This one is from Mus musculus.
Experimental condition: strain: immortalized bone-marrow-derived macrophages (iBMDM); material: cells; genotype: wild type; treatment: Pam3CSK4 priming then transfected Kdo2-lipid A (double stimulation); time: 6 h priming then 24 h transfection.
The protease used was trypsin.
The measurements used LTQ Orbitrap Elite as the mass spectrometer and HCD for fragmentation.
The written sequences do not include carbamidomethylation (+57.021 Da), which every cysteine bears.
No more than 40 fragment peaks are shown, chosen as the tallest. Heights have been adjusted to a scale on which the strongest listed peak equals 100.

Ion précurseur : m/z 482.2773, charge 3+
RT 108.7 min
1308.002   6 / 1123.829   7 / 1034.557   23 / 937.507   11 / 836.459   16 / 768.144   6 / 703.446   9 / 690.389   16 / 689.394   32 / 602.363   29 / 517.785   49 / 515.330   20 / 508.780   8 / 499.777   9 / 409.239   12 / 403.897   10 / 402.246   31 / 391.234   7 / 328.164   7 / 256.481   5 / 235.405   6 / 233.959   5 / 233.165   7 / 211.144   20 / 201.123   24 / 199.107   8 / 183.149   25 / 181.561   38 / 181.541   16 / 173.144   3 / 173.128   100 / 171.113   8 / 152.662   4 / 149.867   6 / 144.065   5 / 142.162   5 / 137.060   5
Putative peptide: SLPLPTFSSLNLR [firm]
Mods: none
Molecular formula: C66H109N17O19
Calculated monoisotopic mass: 1443.8086 Da
Precursor error: +1.0 ppm
Intensity explained: 68%
Cleavages seen: 8 of 12
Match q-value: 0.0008
Species: Mus musculus
Specificity: one end was not made by the enzyme
Ions assigned: 402.246: y(3)+, 515.330: y(4)+, 602.363: y(5)+, 689.394: y(6)+, 836.459: y(7)+, 937.507: y(8)+, 1034.557: y(9)+, 517.785: y(9)++, 201.123: b(2)+, 508.780: y(9)-H2O++, 173.128: a(2)+, 171.113: int. PT-CO, 183.149: int. LP-CO, 199.107: int. PT, 211.144: int. LP